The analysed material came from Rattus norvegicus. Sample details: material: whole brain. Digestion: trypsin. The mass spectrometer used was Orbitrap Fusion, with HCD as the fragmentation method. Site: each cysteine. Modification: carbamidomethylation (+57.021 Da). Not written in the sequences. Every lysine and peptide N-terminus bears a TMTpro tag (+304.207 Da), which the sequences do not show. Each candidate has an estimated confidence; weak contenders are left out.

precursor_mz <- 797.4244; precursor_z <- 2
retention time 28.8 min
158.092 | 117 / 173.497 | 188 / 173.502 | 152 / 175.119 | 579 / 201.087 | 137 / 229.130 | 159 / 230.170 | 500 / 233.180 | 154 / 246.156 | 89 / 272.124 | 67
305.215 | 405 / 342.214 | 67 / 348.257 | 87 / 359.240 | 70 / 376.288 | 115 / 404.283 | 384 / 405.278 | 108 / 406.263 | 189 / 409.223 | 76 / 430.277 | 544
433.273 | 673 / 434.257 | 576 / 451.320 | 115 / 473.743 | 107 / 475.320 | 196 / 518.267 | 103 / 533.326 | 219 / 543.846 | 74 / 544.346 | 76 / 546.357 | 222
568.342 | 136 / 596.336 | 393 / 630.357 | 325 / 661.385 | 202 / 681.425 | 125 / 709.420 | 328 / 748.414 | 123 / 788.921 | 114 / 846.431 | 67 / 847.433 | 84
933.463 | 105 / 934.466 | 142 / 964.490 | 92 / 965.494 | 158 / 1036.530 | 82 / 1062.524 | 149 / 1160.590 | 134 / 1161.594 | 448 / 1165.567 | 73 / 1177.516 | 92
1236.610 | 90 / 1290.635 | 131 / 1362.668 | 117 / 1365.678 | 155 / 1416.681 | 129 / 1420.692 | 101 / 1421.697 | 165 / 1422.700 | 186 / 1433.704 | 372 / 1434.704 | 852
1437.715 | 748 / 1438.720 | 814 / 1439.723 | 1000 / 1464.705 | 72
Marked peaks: [(175.119, "y1 +R"), (246.156, "y2 +A"), (359.240, "y3 +L"), (430.277, "y4 +A"), (630.357, "y6 +AE"), (846.431, "y8 +SE"), (933.463, "y9 +S"), (1160.590, "y11 +VQ"), (434.257, "b1 +E"), (533.326, "b2 +V"), (661.385, "b3 +Q"), (748.414, "b4 +S"), (964.490, "b6 +SE"), (158.092, "y1-17"), (229.130, "y2-17"), (342.214, "y3-17"), (406.263, "a1"), (272.124, "AEA internal"), (305.215, "intact tag")]
Best match: EVQSSEAEALAR
Est. probability: 99%
PTMs: only the fixed ones; Monoisotopic mass: 1592.8331 Da; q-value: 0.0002; Protein: DIRAS family GTPase 2 (Diras2, A0A8I5ZKR8); Position in protein: 130-141; Protein's organism: Rattus norvegicus; Neutral mass: 1592.834 Da